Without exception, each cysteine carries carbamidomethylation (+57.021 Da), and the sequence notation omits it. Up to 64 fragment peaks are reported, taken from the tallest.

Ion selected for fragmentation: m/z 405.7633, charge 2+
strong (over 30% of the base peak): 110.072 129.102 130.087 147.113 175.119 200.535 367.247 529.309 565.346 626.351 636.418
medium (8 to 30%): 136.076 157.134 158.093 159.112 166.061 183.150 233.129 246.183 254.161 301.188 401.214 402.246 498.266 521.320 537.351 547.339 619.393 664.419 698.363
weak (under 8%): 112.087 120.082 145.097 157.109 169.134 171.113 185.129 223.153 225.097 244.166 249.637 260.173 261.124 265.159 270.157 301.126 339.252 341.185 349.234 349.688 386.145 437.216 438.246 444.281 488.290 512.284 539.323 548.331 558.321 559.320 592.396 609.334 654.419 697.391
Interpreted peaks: 112.087 -> imm. R-NH3, 129.102 -> y1-H2O, 130.087 -> y1-NH3, 147.113 -> y1, 246.183 -> y2, 254.161 -> b2, 339.252 -> a3, 349.234 -> b3-H2O, 367.247 -> b3, 444.281 -> y4, 537.351 -> a5, 547.339 -> b5-H2O, 565.346 -> b5, 636.418 -> a6, 654.419 -> y6, 664.419 -> b6
Best match: RPLPTVK
Confidence in the match: very likely
Mods: none; Molecular formula: C37H67N11O9; Theoretical neutral mass: 809.5123 Da; Precursor error: -0.3 ppm; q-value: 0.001; Stretches of unproven order: P4-T5

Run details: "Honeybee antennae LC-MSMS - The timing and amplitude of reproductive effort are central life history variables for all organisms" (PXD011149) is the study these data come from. Sample from Apis mellifera. The study asks why honey bees selected for royal jelly production raise far more queens, focusing on sensory differences in nurse bees. Antennal proteomes of nurse bees from unselected Italian bees and royal jelly bees (3 colonies each) were compared by label-free quantification. Nurse bee antennae homogenized in liquid nitrogen, urea/thiourea/CHAPS lysis, trypsin digestion, high pH reversed-phase fractionation into 7 fractions; nano-LC-MS/MS on Q Exactive HF with EASY-nLC 1200; label-free quantification in PEAKS. Protein digestion was performed with trypsin.